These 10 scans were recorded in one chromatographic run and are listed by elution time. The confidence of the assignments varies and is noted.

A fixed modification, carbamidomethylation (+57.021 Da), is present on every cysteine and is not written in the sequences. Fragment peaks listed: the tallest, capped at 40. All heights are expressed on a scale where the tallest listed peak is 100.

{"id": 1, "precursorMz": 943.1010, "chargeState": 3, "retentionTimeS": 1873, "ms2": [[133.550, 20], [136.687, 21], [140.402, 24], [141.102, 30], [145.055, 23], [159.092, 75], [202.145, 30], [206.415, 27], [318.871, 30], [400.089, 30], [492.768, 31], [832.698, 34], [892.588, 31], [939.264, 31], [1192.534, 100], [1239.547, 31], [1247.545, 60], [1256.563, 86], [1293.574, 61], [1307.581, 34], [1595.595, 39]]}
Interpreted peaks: 1307.581: y(11), 159.092: imm W
Peptide matches:
* WLASCGLTVEQM[Oxidation]QNQM[Oxidation]DPVYTPAR (confidence 35%)

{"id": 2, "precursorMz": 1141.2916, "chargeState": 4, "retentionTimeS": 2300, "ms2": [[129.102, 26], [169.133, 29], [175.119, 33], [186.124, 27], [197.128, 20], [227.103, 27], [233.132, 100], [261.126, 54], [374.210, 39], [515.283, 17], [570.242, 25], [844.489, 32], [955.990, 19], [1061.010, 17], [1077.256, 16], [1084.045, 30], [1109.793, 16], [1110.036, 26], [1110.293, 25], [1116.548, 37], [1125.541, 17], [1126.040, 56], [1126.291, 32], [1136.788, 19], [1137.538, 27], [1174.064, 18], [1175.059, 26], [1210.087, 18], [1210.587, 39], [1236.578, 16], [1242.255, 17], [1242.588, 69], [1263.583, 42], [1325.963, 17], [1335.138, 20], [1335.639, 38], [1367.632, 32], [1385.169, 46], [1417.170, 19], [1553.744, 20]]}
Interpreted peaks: 175.119: y(1) +R, 844.489: y(7), 261.126: b(2) +M[Oxidation]I, 374.210: b(3) +L, 197.128: b(2)-CH4SO, 233.132: a(2), 1136.788: parent-H2O^4, 570.242: internal-PEIDD
Peptide matches:
* M[Oxidation]ILTDGKPEIDDDTGLVSYHDQQGNAM[Oxidation]QINRDDVSQIIER (confidence 60%)

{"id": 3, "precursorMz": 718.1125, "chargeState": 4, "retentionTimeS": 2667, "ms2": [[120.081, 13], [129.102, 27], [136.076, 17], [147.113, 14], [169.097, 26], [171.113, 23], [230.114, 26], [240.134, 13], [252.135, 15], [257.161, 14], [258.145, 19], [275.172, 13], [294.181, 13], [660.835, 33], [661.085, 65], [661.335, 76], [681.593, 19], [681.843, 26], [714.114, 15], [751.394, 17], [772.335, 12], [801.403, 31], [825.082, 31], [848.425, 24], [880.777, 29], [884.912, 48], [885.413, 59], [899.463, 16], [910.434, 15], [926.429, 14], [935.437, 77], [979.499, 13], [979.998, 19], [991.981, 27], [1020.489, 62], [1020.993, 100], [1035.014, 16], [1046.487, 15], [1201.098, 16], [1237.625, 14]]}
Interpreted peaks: 147.113: y(1) +K, 275.172: y(2) +Q, 1046.487: y(8), 979.499: y(16)^2, 1201.098: y(20)^2, 848.425: y(22)^3 +AA, 880.777: y(23)^3 +P, 660.835: y(23)^4, 230.114: b(3) +GAT, 129.102: y(1)-H2O, 257.161: y(2)-H2O, 258.145: y(2)-NH3, 1035.014: y(17)-NH3^2, 136.076: imm Y, 661.085: y(23)^4 M+1, 661.335: y(23)^4 M+2, 979.998: y(16)^2 M+1
Peptide matches:
* GATPAASDIQEAKEILVEHYDNIEQK (confidence 90%)

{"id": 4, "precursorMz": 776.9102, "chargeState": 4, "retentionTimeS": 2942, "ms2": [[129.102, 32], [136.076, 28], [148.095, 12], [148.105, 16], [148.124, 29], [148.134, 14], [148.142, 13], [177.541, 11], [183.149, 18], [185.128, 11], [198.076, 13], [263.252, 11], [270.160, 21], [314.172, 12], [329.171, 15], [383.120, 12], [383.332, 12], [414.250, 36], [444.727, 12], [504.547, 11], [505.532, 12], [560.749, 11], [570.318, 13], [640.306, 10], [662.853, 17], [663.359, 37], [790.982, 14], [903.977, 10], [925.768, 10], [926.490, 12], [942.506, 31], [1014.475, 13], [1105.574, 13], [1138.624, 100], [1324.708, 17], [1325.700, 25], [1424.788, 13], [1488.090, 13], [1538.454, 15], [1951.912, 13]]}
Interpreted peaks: none made
Peptide matches: unidentified

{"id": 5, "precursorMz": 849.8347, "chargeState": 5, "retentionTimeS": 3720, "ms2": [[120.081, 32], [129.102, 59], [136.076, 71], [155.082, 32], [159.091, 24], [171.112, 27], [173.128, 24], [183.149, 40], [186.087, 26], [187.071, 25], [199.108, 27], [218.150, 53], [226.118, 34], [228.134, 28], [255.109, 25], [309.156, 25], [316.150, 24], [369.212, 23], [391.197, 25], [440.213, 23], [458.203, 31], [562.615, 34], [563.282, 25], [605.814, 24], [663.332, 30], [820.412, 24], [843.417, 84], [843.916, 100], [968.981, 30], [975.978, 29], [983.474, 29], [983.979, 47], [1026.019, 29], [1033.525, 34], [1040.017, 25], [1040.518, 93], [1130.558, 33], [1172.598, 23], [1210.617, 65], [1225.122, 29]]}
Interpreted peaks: none made
Peptide matches: unknown

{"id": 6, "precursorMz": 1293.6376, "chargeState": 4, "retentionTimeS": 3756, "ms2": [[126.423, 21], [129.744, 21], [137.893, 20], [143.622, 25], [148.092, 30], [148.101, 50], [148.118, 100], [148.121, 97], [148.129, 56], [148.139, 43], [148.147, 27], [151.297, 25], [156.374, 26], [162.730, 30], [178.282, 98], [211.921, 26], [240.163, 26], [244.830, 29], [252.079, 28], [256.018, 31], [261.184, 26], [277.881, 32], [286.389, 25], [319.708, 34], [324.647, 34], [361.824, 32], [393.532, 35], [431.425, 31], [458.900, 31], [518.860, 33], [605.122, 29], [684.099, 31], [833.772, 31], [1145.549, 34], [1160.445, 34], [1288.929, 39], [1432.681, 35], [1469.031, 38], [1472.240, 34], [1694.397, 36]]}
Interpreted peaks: none made
Peptide matches: not identified

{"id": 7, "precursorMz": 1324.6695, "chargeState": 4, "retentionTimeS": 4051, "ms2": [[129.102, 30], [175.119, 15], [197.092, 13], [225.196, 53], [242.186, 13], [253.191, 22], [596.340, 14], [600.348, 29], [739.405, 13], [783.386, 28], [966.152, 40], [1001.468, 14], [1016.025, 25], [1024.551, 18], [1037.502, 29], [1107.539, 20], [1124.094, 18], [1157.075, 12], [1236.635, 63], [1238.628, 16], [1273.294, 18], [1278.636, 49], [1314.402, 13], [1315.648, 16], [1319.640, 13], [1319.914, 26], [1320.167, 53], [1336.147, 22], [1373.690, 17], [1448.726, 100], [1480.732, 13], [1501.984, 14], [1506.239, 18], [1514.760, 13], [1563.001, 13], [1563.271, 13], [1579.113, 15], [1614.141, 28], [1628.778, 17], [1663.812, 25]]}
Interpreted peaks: none made
Peptide matches: not identified

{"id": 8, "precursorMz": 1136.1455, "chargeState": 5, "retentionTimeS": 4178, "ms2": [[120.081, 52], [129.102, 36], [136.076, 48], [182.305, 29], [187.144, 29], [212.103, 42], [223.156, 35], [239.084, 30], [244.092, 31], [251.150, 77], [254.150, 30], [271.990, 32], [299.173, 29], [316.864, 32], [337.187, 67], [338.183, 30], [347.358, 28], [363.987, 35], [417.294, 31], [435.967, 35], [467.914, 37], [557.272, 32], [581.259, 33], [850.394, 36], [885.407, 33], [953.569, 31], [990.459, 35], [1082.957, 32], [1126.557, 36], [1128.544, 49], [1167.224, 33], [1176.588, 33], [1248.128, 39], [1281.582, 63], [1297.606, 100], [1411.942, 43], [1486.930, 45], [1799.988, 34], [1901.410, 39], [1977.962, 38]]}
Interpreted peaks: none made
Peptide matches: unidentified

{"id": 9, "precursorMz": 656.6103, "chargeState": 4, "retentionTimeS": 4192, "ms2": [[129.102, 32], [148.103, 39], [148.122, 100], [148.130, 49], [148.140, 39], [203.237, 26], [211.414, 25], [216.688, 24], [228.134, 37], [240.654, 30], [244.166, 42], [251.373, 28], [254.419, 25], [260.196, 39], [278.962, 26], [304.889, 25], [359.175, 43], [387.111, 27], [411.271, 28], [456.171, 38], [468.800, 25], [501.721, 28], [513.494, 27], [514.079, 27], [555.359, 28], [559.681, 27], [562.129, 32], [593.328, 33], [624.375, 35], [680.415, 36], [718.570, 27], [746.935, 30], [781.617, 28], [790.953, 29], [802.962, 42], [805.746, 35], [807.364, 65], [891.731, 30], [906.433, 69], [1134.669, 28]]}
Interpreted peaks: 260.196: y(2) +IK, 593.328: y(5) +FAD, 680.415: y(12)^2, 802.962: y(14)^2 +NM, 807.364: b(7), 906.433: b(8) +V, 129.102: y(1)-H2O, 359.175: internal-LNM, 456.171: internal-PDQD
Peptide matches:
* ITHPDQDVLNMLLADKLIFADIK (confidence 90%)

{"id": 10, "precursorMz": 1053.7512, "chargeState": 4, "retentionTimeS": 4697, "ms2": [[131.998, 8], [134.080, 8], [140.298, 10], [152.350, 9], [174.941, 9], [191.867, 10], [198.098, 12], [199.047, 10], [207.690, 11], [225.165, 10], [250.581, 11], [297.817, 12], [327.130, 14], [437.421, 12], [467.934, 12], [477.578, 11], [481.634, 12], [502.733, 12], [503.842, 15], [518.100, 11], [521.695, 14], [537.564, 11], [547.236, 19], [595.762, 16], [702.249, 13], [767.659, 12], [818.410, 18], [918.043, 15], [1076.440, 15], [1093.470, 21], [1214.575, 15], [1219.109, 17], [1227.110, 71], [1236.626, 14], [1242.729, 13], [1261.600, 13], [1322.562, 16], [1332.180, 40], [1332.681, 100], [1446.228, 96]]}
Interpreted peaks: 1227.110: y(22)^2, 818.410: y(22)^3, 1332.180: y(24)^2 +PI, 1446.228: y(26)^2 +PM, 1093.470: b(10), 547.236: b(10)^2, 595.762: b(11)^2 +P, 1076.440: b(10)-NH3, 327.130: internal-DNP, 1332.681: y(24)^2 M+1
Peptide matches:
* QANVQHDADNPMPMPIPEGAFAEEERYMINGVLTLASR (confidence 60%)

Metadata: Organism: Escherichia coli. Escherichia coli K12 cells were grown with the photo-reactive amino acid photo-leucine and UV crosslinked in vivo; the membrane fraction was digested and crosslinked peptides enriched by strong cation exchange and size-exclusion chromatography. The crosslinks serve as distance restraints for AlphaLink, a modified AlphaFold2 that integrates experimental contacts into structure prediction. Enzyme used for proteolysis: trypsin. Recorded on Orbitrap Fusion Lumos.